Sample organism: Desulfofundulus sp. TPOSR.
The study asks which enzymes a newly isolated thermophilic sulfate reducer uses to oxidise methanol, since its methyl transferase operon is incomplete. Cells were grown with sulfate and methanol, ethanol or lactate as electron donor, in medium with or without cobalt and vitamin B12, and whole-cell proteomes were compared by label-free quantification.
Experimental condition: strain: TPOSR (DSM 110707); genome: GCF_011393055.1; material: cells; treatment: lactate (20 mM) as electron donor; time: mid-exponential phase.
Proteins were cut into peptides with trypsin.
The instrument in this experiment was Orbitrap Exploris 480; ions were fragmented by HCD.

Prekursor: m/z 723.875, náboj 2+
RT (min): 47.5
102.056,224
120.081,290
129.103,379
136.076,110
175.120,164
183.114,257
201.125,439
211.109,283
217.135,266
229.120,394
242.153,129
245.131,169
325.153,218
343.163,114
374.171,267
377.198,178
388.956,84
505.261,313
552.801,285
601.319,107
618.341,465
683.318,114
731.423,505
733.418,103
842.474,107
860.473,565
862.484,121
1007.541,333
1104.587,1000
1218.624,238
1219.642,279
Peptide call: EVNPFEIIQAMR
Estimated probability: 0.99
Modified residues: none | Monoisotopic mass: 1445.7337 Da | Share of listed intensity explained: 82% | Cleavages seen: 9 of 11 | Measured neutral mass: 1445.735 Da | Residues the ladder does not order: E1-V2, A10-M11
Labelled peaks:
mz,ion
102.056,a1
120.081,immonium F
175.120,y1
201.125,a2
211.109,b2-H2O
217.135,int. PF-CO
229.120,b2
242.153,int. IQ
245.131,int. PF
325.153,b3-H2O
343.163,b3
374.171,int. PFE
377.198,y3
505.261,y4
552.801,y9++
601.319,y5-NH3
618.341,y5
731.423,y6
860.473,y7
1007.541,y8
1104.587,y9
1218.624,y10